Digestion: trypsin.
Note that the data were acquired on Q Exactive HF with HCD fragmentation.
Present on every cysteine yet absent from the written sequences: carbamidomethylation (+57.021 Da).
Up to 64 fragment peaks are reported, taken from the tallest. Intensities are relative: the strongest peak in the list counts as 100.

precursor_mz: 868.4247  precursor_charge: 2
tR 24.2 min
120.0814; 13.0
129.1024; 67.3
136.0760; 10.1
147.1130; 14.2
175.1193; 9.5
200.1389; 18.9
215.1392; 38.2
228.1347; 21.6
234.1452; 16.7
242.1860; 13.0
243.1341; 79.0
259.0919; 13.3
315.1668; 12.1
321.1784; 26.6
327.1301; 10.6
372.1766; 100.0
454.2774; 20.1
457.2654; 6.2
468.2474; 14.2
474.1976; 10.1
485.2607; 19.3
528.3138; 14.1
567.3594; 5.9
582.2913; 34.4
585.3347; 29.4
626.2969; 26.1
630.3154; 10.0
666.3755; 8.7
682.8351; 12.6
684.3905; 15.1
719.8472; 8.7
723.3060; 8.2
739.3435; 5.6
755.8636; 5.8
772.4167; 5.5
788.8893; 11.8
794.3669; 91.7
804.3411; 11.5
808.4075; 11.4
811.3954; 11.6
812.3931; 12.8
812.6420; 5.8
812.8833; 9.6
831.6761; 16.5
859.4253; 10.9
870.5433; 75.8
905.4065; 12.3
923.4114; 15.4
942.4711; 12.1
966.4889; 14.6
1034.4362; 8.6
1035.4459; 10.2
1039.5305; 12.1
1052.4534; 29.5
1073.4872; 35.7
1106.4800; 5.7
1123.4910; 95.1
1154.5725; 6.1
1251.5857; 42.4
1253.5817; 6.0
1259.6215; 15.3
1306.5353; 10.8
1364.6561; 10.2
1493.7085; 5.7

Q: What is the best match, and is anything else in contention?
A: LEELKAEEPDNFSSK (near certain)

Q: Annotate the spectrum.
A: imm. F (120.08), y1-18 (129.10), y1 (147.11), internal KA (200.14), a2 (215.14), y2 (234.15), internal LK (242.19), b2 (243.13), internal EE (259.09), y3 (321.18), internal PDN (327.13), b3 (372.18), a4 (457.27), y4 (468.25), internal PDNF (474.20), b4 (485.26), y5 (582.29), y11(2+) (626.30), y12(2+) (682.84), b6 (684.39), y7 (794.37), precursor-18(2+) (859.43), y8-18 (905.41), y8 (923.41), b8 (942.47), y9-18 (1034.44), y9-18+i (1035.45), b9 (1039.53), y9 (1052.45), y10 (1123.49), y11 (1251.59), y13 (1493.71)

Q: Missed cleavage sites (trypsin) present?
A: Number missed: 1, directly after K5.

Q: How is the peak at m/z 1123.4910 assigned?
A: The peak at m/z 1123.4910 is y10: the last 10 residues (AEEPDNFSSK), charge 1+.